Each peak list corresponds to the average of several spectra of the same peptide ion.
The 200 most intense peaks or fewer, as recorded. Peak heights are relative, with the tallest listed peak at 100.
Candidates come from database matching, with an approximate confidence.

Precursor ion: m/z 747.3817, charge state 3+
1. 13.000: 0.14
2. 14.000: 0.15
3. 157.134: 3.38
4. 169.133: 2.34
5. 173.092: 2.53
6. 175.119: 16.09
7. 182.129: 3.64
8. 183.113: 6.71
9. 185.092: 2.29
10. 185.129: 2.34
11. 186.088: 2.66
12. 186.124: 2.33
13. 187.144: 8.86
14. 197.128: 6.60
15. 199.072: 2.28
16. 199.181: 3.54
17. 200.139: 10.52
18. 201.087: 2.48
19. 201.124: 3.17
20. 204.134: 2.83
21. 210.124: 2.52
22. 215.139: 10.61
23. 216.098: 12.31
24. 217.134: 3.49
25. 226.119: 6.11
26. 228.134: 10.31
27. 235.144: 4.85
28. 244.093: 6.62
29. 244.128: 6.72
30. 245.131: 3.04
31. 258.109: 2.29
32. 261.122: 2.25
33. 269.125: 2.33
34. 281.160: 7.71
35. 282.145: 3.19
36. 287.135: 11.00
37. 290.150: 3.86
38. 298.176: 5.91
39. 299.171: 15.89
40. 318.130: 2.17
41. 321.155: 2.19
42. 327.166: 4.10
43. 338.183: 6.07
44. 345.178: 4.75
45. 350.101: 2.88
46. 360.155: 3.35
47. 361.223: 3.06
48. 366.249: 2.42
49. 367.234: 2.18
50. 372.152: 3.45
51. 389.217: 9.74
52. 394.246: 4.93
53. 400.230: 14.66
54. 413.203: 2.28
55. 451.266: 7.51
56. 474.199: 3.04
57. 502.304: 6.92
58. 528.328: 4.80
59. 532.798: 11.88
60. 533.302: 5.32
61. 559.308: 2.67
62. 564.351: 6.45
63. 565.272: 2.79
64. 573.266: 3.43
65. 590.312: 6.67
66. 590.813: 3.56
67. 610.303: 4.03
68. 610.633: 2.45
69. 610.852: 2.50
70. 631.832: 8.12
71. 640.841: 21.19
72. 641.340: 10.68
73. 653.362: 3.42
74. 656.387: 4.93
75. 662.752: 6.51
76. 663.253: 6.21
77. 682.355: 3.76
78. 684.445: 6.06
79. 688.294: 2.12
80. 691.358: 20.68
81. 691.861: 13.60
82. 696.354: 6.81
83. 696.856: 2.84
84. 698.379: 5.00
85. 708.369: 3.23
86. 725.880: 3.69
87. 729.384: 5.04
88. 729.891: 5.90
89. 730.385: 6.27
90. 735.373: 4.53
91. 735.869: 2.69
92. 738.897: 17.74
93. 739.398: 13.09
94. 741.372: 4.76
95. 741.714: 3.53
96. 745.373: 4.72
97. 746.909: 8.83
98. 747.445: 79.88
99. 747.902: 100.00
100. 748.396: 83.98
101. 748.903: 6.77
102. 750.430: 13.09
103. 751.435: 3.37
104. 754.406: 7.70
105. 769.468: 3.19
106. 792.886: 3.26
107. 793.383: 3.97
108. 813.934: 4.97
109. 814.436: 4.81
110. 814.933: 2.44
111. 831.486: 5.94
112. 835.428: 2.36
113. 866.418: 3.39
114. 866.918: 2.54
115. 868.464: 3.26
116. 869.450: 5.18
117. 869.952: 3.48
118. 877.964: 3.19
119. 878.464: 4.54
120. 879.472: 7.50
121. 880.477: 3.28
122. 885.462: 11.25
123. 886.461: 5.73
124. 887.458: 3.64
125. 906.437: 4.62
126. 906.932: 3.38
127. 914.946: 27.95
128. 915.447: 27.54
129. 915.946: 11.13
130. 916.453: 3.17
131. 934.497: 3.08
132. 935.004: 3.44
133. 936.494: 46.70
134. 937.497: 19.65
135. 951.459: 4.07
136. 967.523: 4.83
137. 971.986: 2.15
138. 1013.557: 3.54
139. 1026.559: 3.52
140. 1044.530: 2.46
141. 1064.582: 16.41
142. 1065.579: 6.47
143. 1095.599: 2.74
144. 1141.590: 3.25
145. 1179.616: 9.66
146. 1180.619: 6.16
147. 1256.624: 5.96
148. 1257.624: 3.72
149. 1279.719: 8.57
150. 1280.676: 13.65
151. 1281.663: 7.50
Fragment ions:
914.95 → y15(2+)
915.45 → y15(2+) iso1
175.12 → y1
299.17 → b3
400.23 → y3
915.95 → y15(2+) iso2
200.14 → a2
228.13 → b2
281.16 → b3-18
1256.62 → y10
394.25 → b4-18
656.39 → b6
528.33 → y4
741.37 → parent-18(3+)
906.44 → y15-17(2+)
735.37 → y12(2+)
793.38 → y13(2+) iso1
1257.62 → y10 iso1
741.71 → parent-18(3+) iso1
1026.56 → y8
573.27 → internal-PFDNV
866.42 → y14(2+)
906.93 → y15-17(2+) iso1
360.16 → internal-PFD
792.89 → y13(2+)
1141.59 → y9
282.15 → b3-17
769.47 → y6
916.45 → y15(2+) iso3
474.20 → internal-PFDN
735.87 → y12(2+) iso1
866.92 → y14(2+) iso1
210.12 → b2-18
688.29 → internal-PFDNVD
Leading candidate: QVAIPFDNVDDEQIQKPQR
Estimated probability: 99%
Modified residues: none
Chemical formula: C97H154N28O33
Intensity explained: 20%
Cleavages seen: 13 of 18
Source protein: Magnesium-transporting ATPase, P-type 1 (mgtA, P0ABB8)

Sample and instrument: Taxon: Escherichia coli. Fragmentation was done with HCD.